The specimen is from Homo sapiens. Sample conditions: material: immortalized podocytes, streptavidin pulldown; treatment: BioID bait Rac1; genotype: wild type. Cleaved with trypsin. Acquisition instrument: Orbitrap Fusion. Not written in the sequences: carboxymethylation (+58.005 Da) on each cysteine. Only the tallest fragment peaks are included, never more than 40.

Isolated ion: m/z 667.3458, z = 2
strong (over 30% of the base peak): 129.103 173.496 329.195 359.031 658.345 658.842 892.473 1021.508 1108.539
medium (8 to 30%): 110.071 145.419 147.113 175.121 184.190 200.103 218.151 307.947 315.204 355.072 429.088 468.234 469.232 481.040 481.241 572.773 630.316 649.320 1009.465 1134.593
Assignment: QALESHPLEPGR
Posterior probability: 0.90
Other contenders: none close
Mods: none | Formula: C57H92N18O19 | Calculated mass: 1332.6786 Da | Explained intensity: 44% | Bonds covered: 5 of 11 | From protein: 1-phosphatidylinositol 4,5-bisphosphate phosphodiesterase beta-4 (PLCB4, Q15147) | Taxon: Homo sapiens | Measured neutral mass: 1332.677 Da | Residues the ladder does not order: Q1-A2, S5-E9, P10-G11
Assignments: 110.071: immonium H; 175.121: y1; 200.103: b2; 329.195: y3; 658.345: p-H2O(2+); 658.842: p-NH3(2+); 892.473: y8; 1021.508: y9; 1134.593: y10